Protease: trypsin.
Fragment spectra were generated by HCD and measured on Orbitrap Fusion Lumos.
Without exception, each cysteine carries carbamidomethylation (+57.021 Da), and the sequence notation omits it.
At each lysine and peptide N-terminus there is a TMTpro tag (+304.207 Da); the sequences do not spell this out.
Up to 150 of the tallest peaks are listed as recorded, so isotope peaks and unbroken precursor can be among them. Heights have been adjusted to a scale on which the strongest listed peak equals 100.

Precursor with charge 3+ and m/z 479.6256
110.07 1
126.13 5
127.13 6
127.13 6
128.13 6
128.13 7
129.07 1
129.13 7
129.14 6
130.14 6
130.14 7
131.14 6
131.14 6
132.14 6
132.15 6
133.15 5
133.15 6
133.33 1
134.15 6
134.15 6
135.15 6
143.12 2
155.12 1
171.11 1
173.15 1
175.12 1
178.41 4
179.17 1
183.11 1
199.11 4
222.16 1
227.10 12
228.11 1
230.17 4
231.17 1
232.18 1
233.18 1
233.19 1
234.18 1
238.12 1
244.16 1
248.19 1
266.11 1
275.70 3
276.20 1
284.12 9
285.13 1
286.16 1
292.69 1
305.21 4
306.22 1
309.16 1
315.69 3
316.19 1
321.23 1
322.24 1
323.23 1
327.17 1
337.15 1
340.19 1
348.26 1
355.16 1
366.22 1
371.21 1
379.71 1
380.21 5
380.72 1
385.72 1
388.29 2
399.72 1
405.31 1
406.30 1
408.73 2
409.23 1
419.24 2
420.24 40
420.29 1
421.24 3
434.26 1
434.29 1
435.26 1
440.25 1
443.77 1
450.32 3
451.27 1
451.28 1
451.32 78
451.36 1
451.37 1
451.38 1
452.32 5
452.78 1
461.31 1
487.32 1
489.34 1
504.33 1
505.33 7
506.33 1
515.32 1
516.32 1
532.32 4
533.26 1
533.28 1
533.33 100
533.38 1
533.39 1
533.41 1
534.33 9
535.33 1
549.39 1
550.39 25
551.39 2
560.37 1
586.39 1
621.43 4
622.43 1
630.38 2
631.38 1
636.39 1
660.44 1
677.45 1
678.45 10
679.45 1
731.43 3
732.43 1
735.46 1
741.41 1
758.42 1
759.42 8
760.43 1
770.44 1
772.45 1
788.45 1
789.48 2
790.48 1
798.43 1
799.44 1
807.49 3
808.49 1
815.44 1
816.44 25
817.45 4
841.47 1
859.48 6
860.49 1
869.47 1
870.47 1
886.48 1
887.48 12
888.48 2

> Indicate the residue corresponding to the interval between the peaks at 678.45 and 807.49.
Observed 129.04, residue mass 129.04, matched to glutamate (E).

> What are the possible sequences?
DLPEGAVK
Confidence: confident

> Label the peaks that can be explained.
533.33 [b2]; 451.32 [y1]; 420.24 [b1]; 550.39 [y2]; 816.44 [b5]; 887.48 [b6]; 227.10 [internal-PE]; 678.45 [y4]; 284.12 [internal-PEG]; 759.42 [b4]; 505.33 [a2]; 129.13 [reporter]; 128.13 [reporter]; 130.14 [reporter]; 129.14 [reporter]; 128.13 [reporter]; 132.15 [reporter]; 127.13 [reporter]; 133.15 [reporter]; 127.13 [reporter]; 134.15 [reporter]; 859.48 [a6]; 130.14 [reporter]; 132.14 [reporter]; 134.15 [reporter]; 131.14 [reporter]; 131.14 [reporter]; 135.15 [reporter]; 133.15 [reporter]; 126.13 [reporter]; 817.45 [b5 iso1]; 199.11 [internal-PE-CO]; 621.43 [y3]; 305.21 [cleaved tag]; 807.49 [y5]; 731.43 [a4]; 275.70 [y2++]; 421.24 [b1 iso1]; 551.39 [y2 iso1]; 789.48 [y5-H2O]; 143.12 [internal-AV-CO]; 888.48 [b6 iso1]; 630.38 [b3]; 515.32 [b2-H2O]; 760.43 [b4 iso1]; 869.47 [b6-H2O]; 679.45 [y4 iso1]; 798.43 [b5-H2O]; 355.16 [internal-PEGA]; 266.11 [internal-PEG-H2O]; 860.49 [a6 iso1]; 434.29 [y1-NH3]; 788.45 [a5]; 506.33 [a2 iso1]; 285.13 [internal-PEG iso1]; 228.11 [internal-PE iso1]; 443.77 [y6-H2O++]; 732.43 [a4 iso1]; 622.43 [y3 iso1]; 808.49 [y5 iso1]; 741.41 [b4-H2O]; 790.48 [y5-H2O iso1]; 660.44 [y4-H2O]; 452.78 [y6++]; 870.47 [b6-H2O iso1]; 276.20 [y2++ iso1]; 631.38 [b3 iso1]; 340.19 [internal-LPE]; 129.07 [internal-GA]; 799.44 [b5-H2O iso1]; 171.11 [internal-AV]; 516.32 [b2-H2O iso1]; 306.22 [cleaved tag iso1]

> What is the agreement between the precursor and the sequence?
Calc. m/z 479.6250, error +1.2 ppm.

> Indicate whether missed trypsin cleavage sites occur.
Zero.

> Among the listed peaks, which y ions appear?
y1, y2, y3, y4, y5 and y6.

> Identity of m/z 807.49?
The ion observed at m/z 807.49 is y5. It represents the last 5 residues (EGAVK), charge 1+.